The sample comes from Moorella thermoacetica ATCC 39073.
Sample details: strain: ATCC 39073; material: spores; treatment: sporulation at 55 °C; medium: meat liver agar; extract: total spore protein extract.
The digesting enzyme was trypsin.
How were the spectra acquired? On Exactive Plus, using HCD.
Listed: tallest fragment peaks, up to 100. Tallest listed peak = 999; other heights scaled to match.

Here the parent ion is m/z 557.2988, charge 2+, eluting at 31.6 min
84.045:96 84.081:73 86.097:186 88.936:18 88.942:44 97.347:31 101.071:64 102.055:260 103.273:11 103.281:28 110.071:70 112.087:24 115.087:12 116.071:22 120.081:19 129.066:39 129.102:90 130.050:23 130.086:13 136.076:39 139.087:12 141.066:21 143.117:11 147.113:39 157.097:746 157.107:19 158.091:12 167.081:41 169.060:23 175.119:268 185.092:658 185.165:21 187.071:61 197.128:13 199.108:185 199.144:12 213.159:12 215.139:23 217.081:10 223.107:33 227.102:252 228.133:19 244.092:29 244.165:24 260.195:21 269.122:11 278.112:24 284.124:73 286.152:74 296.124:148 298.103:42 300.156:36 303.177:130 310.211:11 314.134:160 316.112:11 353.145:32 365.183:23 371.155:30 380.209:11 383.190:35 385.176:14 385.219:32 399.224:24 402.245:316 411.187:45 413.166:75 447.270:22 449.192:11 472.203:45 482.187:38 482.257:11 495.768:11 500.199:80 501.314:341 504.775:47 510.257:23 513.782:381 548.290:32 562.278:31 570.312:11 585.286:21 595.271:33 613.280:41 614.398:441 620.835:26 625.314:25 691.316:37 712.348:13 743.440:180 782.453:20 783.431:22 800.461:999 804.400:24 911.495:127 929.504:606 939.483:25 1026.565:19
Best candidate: SPEGELVVQR
Probability correct: 99%
Other possibilities: none
Chemical formula: C47H80N14O17; Theoretical neutral mass: 1112.5826 Da; Cleavages seen: 9 of 9; Order taken from the database: none
Fragment ions: immonium E-18 (84.045), immonium L/I (86.097), immonium Q (101.071), immonium E (102.055), immonium R-17 (112.087), a2 (157.097), y1-18 (157.107), y1-17 (158.091), b2-18 (167.081), int. EG-18 (169.060), y1 (175.119), b2 (185.092), int. LV-28 (185.165), int. EG (187.071), int. PE-28 (199.108), int. VV (199.144), int. LV (213.159), int. PE (227.102), int. VQ (228.133), int. PEG (284.124), y2-17 (286.152), b3-18 (296.124), int. EGE-18 (298.103), int. GEL (300.156), y2 (303.177), b3 (314.134), int. EGE (316.112), b4-18 (353.145), b4 (371.155), y3-17 (385.219), int. GELV (399.224), y3 (402.245), int. PEGE (413.166), a5 (472.203), b5-18 (482.187), b5 (500.199), y4 (501.314), y9-18^2 (504.775), y9^2 (513.782), prec-18^2 (548.290), a6 (585.286), b6-18 (595.271), b6 (613.280), y5 (614.398), int. PEGELV (625.314), b7 (712.348), y6 (743.440), y7-18 (782.453), y7-17 (783.431), y7 (800.461), y8-18 (911.495), y8 (929.504), b9 (939.483), y9 (1026.565)